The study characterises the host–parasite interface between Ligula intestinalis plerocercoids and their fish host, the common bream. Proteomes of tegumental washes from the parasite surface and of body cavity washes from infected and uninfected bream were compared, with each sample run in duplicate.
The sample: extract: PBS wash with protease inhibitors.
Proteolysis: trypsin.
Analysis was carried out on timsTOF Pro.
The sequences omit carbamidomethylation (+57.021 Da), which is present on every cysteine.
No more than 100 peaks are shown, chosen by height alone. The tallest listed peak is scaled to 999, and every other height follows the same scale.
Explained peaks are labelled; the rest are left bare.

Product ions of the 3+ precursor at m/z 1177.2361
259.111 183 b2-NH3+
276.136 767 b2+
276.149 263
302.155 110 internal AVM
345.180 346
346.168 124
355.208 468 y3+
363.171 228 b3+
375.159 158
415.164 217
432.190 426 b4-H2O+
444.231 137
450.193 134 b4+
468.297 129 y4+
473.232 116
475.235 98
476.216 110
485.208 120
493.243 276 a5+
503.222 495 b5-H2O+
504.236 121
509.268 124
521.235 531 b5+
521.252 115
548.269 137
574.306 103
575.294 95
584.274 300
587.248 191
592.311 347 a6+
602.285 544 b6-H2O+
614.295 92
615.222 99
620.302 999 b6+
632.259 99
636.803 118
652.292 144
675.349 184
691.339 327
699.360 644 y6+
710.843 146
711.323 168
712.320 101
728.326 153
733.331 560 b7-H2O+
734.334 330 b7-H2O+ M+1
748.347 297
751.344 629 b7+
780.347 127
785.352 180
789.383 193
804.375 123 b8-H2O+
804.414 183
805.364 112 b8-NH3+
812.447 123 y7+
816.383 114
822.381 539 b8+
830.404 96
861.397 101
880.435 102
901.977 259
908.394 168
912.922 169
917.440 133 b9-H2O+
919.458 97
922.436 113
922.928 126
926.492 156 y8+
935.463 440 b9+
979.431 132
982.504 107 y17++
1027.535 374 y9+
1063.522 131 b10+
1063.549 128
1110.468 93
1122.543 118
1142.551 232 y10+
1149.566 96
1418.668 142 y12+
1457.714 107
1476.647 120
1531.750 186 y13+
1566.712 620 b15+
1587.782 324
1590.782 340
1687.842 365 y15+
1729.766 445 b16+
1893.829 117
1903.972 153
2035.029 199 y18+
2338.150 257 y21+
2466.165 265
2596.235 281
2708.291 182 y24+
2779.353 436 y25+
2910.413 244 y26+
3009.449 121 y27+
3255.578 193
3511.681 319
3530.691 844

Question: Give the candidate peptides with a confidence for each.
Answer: FQSSAVMALQESSEAYLVGLFEDTNLCAIHAK
Probability: 0.99

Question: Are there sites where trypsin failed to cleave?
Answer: None present.

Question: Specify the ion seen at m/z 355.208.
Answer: The peak at m/z 355.208 belongs to y3+, i.e. the last 3 residues (HAK), charge 1+.